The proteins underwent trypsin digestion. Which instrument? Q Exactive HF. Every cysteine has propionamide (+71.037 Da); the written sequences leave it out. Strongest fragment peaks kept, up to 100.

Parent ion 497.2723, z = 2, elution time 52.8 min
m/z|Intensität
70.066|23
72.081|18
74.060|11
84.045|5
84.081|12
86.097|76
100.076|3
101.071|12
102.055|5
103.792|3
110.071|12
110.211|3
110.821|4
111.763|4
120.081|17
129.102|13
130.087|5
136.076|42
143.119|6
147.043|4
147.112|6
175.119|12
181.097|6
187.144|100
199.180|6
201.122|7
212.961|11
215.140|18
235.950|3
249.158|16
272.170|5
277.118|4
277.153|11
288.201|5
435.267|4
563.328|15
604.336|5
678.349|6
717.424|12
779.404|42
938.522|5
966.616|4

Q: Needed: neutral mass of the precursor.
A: 992.530 Da; that is (m/z − 1.00728) times 2.

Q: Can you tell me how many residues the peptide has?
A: It has 8 residues.

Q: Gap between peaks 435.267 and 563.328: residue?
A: The spacing of 128.061 matches glutamine (Q), whose residue mass is 128.059.

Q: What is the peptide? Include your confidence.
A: TITDQFLR 0.99

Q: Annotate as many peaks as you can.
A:
* 74.060 = a1
* 84.045 = Imm-Q-NH3
* 86.097 = Imm-L/I
* 101.071 = Imm-Q
* 120.081 = Imm-F
* 175.119 = y1
* 187.144 = a2
* 215.140 = b2
* 288.201 = y2
* 435.267 = y3
* 563.328 = y4
* 678.349 = y5
* 779.404 = y6

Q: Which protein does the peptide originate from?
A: Apoptosis facilitator Bcl-2-like protein 14 (BCL2L14, Q5E9L4), residues 247 to 254.